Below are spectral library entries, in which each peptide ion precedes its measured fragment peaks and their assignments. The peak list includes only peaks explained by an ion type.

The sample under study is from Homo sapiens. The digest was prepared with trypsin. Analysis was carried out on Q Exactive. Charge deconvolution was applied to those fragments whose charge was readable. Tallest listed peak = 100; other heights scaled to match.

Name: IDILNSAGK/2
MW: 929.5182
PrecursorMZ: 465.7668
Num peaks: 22
141.064 2 int. SA-H2O
147.112 25 y1
159.076 3 int. SA
186.122 3 y2-H2O
187.107 5 y2-NH3
199.180 29 int. IL-CO
200.139 3 int. LN-CO
201.122 30 a2
204.133 14 y2
211.106 5 b2-H2O
227.174 13 int. IL
228.133 5 int. LN
229.118 44 b2
275.171 6 y3
342.201 5 b3
362.203 18 y4
457.255 4 prec-NH3++
476.243 39 y5
589.329 61 y6
702.410 85 y7
799.427 7 y8-H2O
817.442 100 y8
P(correct): 99%

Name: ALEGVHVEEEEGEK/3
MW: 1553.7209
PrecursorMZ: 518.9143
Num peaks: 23
147.112 12 y1
157.133 57 a2
159.076 2 int. EG-CO
185.128 16 b2
187.070 3 int. EG
209.139 3 int. VH-CO
237.133 2 int. VH
258.144 3 y2-H2O
333.177 9 y3
423.197 7 int. EGVH
444.212 2 y4-H2O
462.219 3 y4
591.258 3 y5
592.775 3 y10++
720.306 4 y6
831.341 3 y7-H2O
849.343 23 y7
948.414 29 y8
1085.471 63 y9
1241.562 26 y11
1352.588 75 y12-H2O
1370.604 100 y12
1483.690 20 y13
P(correct): 99%

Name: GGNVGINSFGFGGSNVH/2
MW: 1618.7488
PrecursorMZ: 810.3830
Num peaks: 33
143.117 6 int. GI-CO
156.076 26 y1
171.111 12 int. GI
172.071 4 int. GN
186.122 4 int. NV-CO
202.081 3 int. NS
214.117 4 int. NV
228.134 3 int. IN
229.092 58 b3
255.145 5 y2
300.165 35 a4
328.159 14 b4
368.154 31 b5-NH3
385.183 23 b5
470.271 6 a6
481.239 19 b6-NH3
498.268 12 b6
513.244 6 y5
553.233 5 y6-NH3
570.259 44 y6
595.285 4 b7-NH3
682.317 4 b8-NH3
717.328 12 y7
757.333 5 y8-NH3
774.348 66 y8
921.418 31 y9
1008.447 51 y10
1032.499 6 b11-H2O
1105.475 16 y11-NH3
1122.494 100 y11
1235.567 31 y12
1275.569 17 y13-NH3
1292.600 95 y13
P(correct): 99%

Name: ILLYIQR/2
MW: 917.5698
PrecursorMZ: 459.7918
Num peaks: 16
175.118 7 y1
199.180 36 a2
227.174 24 b2
242.149 1 int. IQ
249.159 6 int. LY-CO
277.154 5 int. LY
286.150 5 y2-NH3
303.175 5 y2
340.260 1 b3
390.238 1 int. LLY
399.234 3 y3-NH3
416.259 13 y3
562.299 1 y4-NH3
579.322 40 y4
692.406 100 y5
805.487 29 y6
P(correct): 99%